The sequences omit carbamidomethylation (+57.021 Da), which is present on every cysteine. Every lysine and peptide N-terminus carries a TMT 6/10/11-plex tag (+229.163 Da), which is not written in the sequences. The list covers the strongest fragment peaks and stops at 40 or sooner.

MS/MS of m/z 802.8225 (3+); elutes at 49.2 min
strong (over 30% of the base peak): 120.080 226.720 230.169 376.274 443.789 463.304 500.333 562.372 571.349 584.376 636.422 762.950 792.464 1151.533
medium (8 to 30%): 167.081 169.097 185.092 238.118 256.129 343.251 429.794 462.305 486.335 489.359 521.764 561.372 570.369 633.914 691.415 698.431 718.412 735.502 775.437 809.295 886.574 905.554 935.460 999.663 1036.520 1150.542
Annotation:
- y(1) +K, 376.274
- y(2) +L, 489.359
- y(3) +F, 636.422
- y(4) +V, 735.502
- b(4), 886.574
- b(4) 2+, 443.789
- b(5) +I, 999.663
- b(5) 2+, 500.333
- b(7) 2+ +PA, 584.376
- b(8) 2+ +V, 633.914
- b(9) 2+ +E, 698.431
- b(10) 2+ +E, 762.950
- imm(F), 120.080
- intact tag, 230.169
Suggested sequence: KIGEIPAVEEFVFLK (99%)
Matched intensity: 40% | Bonds covered: 10 of 14 | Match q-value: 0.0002 | Measured neutral mass: 2405.446 Da | Residues whose order the peaks leave open: K1-E4, P6-A7

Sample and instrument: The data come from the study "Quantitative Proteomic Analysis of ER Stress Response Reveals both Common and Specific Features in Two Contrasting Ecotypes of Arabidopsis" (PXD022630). The analysed material came from Arabidopsis thaliana. The study compares the proteome response to endoplasmic reticulum stress, induced by tunicamycin, in seedlings of two Arabidopsis ecotypes (Col and Ler) differing in stress sensitivity, with a bzip28 bzip60 double mutant in the Col background as a further control. Untreated and treated seedlings were analysed in three biological replicates using TMT isobaric labelling, so each run holds a mix of conditions. Experimental condition: material: whole seedlings. Proteolytic enzyme: trypsin. Fragment spectra were generated by HCD and measured on Q Exactive.